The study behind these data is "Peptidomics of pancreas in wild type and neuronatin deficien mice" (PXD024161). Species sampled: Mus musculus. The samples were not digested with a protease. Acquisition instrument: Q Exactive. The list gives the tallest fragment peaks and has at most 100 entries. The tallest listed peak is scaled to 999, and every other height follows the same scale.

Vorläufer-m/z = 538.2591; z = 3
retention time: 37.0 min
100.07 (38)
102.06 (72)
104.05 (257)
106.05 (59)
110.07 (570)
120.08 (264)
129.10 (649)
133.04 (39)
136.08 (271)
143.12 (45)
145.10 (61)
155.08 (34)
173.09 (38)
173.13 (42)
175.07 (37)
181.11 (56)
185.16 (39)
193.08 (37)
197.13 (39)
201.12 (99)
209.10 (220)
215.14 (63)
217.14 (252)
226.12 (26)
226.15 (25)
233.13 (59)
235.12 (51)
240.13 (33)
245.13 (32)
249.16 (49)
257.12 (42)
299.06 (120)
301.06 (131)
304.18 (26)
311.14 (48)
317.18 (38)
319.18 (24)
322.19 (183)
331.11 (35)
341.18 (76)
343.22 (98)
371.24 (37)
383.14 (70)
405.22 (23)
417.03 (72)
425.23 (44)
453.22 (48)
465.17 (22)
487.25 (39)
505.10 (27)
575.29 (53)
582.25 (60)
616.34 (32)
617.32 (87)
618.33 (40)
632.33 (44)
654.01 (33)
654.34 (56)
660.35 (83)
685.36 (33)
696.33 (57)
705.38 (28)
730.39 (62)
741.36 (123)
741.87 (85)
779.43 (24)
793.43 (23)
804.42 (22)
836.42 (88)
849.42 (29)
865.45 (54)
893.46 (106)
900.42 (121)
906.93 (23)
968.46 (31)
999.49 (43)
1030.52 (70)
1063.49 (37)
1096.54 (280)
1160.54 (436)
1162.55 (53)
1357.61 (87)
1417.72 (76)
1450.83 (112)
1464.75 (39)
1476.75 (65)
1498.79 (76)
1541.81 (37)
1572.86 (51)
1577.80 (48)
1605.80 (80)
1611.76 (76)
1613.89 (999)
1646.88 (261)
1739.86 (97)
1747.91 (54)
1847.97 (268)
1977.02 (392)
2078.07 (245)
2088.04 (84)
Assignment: MLAHPYGFTRVM[+15.9949]SS
Est. probability: 99%
Modified residues: oxidation on M12 | Calculated mass: 1611.7538 Da | Matched intensity: 33% | Bonds covered: 8 of 13 | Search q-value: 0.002 | Observed mass: 1611.755 Da | Order not fixed by the main ion series: A3-H4, G7-F8, T9-M12
Peak labels:
| m/z | ion |
|---|---|
| 106.05 | y1 |
| 193.08 | y2 |
| 696.33 | y6 |
| 900.42 | y8 |
| 1063.49 | y9 |
| 1160.54 | y10 |
| 741.36 | y13^2+ |
| 245.13 | b2 |
| 453.22 | b4 |
| 175.07 | y2-H2O |
| 632.33 | y6-CH4SO |
| 836.42 | y8-CH4SO |
| 999.49 | y9-CH4SO |
| 1096.54 | y10-CH4SO |
| 1417.72 | y13-CH4SO |
| 217.14 | a2 |
| 425.23 | a4 |
| 322.19 | internal LAH |
| 405.22 | internal FTR |
| 104.05 | Imm-M |
| 110.07 | Imm-H |
| 120.08 | Imm-F |
| 136.08 | Imm-Y |